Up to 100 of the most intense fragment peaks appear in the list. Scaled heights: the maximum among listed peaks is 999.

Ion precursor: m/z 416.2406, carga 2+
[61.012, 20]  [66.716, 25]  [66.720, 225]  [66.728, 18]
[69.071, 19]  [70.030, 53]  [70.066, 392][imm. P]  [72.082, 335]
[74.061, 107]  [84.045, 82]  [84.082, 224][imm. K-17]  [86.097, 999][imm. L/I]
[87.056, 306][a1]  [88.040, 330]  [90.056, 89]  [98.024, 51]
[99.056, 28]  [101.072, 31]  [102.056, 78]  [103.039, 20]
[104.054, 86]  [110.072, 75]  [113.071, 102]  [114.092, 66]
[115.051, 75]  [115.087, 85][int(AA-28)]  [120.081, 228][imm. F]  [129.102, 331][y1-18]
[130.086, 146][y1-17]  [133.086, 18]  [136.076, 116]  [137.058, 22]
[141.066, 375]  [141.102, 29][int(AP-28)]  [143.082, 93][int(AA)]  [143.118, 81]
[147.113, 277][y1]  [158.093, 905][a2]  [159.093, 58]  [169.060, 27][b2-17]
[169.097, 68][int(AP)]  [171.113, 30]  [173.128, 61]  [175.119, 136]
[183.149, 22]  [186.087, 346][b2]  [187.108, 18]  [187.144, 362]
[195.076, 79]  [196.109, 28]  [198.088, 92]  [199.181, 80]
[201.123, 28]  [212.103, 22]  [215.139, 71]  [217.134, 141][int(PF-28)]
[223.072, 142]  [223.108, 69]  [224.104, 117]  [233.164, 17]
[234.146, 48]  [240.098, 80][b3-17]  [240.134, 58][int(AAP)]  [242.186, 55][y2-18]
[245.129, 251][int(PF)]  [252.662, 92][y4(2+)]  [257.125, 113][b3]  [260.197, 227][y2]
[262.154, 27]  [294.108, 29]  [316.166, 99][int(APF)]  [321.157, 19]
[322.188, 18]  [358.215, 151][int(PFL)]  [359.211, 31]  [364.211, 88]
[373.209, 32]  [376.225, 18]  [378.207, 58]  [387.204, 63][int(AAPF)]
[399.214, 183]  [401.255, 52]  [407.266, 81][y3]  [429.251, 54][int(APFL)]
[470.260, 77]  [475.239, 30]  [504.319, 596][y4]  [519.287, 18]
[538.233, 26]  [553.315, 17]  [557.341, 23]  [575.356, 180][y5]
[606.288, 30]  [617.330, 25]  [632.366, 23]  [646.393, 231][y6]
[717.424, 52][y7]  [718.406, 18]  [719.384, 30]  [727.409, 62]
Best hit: NAAAPFLK (0.99)
Mods: none
Formula: C39H62N10O10
Mass error: +1.9 ppm
Intensity explained: 59%
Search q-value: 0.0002
Species: Myxococcus xanthus
Neutral mass: 830.467 Da

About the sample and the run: The sample comes from Myxococcus xanthus DK 1622. The sample: strain: DK1622 derivative. The digesting enzyme was trypsin. Instrument for these spectra: Q Exactive.